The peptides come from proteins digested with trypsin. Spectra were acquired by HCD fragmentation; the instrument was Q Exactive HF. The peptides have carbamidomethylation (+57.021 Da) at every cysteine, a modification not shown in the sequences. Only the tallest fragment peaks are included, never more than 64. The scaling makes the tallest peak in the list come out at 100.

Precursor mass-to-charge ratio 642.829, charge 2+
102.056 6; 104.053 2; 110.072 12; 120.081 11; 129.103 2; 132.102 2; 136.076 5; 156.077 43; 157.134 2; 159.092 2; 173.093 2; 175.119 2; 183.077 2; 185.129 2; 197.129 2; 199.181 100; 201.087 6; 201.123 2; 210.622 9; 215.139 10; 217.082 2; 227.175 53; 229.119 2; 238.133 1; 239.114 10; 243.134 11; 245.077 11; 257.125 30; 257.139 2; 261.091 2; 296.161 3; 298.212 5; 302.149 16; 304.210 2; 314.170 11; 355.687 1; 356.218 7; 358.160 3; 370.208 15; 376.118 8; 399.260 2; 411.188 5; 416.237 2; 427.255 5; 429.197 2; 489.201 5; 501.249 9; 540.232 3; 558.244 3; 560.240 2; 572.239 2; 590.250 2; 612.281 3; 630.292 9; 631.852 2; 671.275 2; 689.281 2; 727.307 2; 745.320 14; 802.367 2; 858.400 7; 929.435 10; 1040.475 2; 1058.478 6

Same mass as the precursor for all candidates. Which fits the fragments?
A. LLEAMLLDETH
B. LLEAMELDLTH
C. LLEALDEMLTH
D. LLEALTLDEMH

Pick C, LLEALDEMLTH. Matching the b and y ions to the spectrum gives 8 for A, 9 for B, 12 for C and 8 for D.

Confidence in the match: 0.99
Identified fragments: 156.077 = y1 | 257.125 = y2 | 370.208 = y3 | 501.249 = y4 | 630.292 = y5 | 745.320 = y6 | 858.400 = y7 | 929.435 = y8 | 1058.478 = y9 | 227.175 = b2 | 356.218 = b3 | 427.255 = b4 | 239.114 = y2-H2O | 612.281 = y5-H2O | 727.307 = y6-H2O | 1040.475 = y9-H2O | 199.181 = a2 | 399.260 = a4 | 157.134 = int AL-CO | 173.093 = int EA-CO | 183.077 = int EA-H2O | 185.129 = int AL | 197.129 = int LT-H2O | 201.087 = int EA | 201.123 = int LD-CO | 215.139 = int LT | 217.082 = int DE-CO | 229.119 = int LD | 243.134 = int LE | 245.077 = int DE | 261.091 = int EM | 296.161 = int LEA-H2O | 314.170 = int LEA | 358.160 = int LDE | 376.118 = int DEM | 429.197 = int EALD | 489.201 = int LDEM | 102.056 = E immonium | 104.053 = M immonium | 110.072 = H immonium